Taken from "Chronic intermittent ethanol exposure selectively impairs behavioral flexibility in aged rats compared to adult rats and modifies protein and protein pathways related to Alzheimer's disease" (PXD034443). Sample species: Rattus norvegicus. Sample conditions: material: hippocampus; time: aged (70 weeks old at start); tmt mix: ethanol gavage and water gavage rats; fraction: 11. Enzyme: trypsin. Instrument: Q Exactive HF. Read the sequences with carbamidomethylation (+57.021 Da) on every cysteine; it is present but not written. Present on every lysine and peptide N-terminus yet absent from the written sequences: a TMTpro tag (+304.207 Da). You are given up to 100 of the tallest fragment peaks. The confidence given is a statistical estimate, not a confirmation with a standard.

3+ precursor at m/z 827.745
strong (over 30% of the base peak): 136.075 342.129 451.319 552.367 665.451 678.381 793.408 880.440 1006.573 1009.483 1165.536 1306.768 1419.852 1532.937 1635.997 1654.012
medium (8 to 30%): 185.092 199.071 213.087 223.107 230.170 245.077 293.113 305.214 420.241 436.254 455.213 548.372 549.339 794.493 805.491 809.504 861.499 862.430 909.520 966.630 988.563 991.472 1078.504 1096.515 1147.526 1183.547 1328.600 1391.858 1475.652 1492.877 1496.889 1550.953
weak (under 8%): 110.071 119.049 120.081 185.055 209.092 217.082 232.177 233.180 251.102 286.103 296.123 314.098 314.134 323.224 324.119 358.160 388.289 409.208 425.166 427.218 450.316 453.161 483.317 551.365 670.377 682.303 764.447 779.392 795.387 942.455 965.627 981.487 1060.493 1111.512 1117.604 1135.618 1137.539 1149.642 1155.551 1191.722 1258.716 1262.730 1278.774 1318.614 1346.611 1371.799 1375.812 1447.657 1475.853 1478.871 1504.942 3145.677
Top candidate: MLEDSESSYEPDELTK (prob. 0.99)
Mods: only the fixed ones; Monoisotopic mass: 2480.2125 Da; Bond coverage: 15 of 15; Protein: Neogenin (Neo1, P97603); Location: 1344-1359; Species: Rattus norvegicus; Precursor neutral mass: 2480.213 Da
Assigned peaks:
- 136.075: imm Y
- 185.092: internal PD-CO
- 199.071: internal SE-H2O
- 213.087: internal PD
- 217.082: internal SE
- 223.107: internal SY-CO
- 245.077: internal ED
- 251.102: internal SY
- 293.113: internal YE
- 305.214: cleaved tag
- 324.119: internal EPD-H2O
- 342.129: internal EPD
- 358.160: internal LED
- 436.254: b(1)
- 451.319: y(1)
- 455.213: internal PDEL
- 549.339: b(2)
- 552.367: y(2)
- 665.451: y(3)
- 678.381: b(3)
- 793.408: b(4)
- 794.493: y(4)
- 862.430: b(5)-H2O
- 880.440: b(5)
- 909.520: y(5)
- 981.487: a(6)
- 988.563: y(6)-H2O
- 991.472: b(6)-H2O
- 1006.573: y(6)
- 1009.483: b(6)
- 1078.504: b(7)-H2O
- 1096.515: b(7)
- 1117.604: y(7)-H2O
- 1135.618: y(7)
- 1155.551: a(8)
- 1165.536: b(8)-H2O
- 1183.547: b(8)
- 1318.614: a(9)
- 1328.600: b(9)-H2O
- 1346.611: b(9)
- 1447.657: a(10)
- 1475.652: b(10)
Further peaks fit a co-eluting peptide: DDM(ox)IFEDCGSMPSEPK [z=3] - y(2) 548.372, b(3) 682.303, y(4) 764.447, b(4) 795.387, y(5) 861.499, b(5) 942.455